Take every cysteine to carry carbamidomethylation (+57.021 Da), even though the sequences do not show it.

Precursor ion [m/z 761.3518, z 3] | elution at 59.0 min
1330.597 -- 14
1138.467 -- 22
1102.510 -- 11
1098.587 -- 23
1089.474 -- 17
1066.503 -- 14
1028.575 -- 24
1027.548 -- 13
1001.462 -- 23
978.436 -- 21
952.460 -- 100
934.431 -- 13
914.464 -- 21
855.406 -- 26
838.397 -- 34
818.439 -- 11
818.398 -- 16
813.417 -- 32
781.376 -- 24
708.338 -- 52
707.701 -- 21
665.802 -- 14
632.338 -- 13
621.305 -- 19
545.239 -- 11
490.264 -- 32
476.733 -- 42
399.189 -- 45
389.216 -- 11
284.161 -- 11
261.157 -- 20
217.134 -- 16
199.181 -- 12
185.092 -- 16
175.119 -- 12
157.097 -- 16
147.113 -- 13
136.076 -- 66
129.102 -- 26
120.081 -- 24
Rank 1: SPVDPDGLGYTNNPFSMTQNK - almost certain, 99%
PTMs: none; Calculated mass: 2281.0321 Da; Precursor error: +0.6 ppm; Intensity explained: 67%; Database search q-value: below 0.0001; Precursor neutral mass: 2281.034 Da
Annotated peaks: Imm-F 120.08 | y1-H2O 129.10 | Imm-Y 136.08 | y1 147.11 | a2 157.10 | b2 185.09 | y2 261.16 | b3 284.16 | y3 389.22 | b4 399.19 | y8^2 476.73 | y4 490.26 | y5 621.31 | y6 708.34 | b8 781.38 | b9 838.40 | y7 855.41 | y8 952.46 | b10 1001.46 | y9 1066.50 | b11 1102.51 | b13 1330.60

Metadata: The sample: organism: mouse cecal microbiota; treatment: 100% U-13C glucose labelling; medium: deoxygenated M9 medium with 0.3 g/L sodium thioglycolate; setting: anaerobic incubation. Protease: trypsin. Run on Orbitrap Fusion Lumos, fragmented with HCD.